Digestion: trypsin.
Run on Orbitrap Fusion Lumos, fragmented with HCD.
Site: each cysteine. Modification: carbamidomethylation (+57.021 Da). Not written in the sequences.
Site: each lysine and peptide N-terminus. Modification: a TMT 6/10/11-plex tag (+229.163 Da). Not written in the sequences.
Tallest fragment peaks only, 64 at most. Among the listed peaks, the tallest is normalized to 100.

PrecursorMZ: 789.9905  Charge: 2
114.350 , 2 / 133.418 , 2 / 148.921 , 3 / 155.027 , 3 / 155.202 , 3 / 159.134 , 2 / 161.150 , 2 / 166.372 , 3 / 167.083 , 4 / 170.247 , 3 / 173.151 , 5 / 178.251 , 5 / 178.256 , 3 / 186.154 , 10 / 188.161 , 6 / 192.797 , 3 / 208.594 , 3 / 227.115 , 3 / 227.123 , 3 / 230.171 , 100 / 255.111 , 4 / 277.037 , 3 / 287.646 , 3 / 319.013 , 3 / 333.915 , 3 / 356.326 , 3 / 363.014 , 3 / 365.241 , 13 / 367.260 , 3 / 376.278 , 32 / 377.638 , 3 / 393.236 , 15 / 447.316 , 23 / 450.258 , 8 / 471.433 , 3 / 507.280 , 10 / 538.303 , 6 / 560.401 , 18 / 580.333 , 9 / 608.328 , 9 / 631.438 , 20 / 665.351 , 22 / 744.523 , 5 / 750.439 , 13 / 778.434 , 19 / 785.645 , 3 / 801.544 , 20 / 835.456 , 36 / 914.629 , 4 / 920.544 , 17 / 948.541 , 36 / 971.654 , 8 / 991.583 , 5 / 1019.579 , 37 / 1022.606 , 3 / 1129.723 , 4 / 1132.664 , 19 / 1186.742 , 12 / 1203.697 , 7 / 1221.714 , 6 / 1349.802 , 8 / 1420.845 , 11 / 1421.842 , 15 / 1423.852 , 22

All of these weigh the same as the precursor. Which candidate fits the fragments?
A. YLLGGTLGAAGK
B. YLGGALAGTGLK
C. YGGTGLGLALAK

Final answer: C, YGGTGLGLALAK. Ion matches (b and y): 4 for A, 4 for B and 21 for C.

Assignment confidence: 99%
Peaks accounted for:
ion	m/z
y1	376.28
y2	447.32
y3	560.40
y4	631.44
y5	744.52
y6	801.54
y7	914.63
y8	971.65
y10	1129.72
y11	1186.74
b1	393.24
b2	450.26
b3	507.28
b4	608.33
b5	665.35
b6	778.43
b7	835.46
b8	948.54
b9	1019.58
b10	1132.66
b11	1203.70
a1	365.24
a4	580.33
a6	750.44
a8	920.54
a9	991.58
tag ion	230.17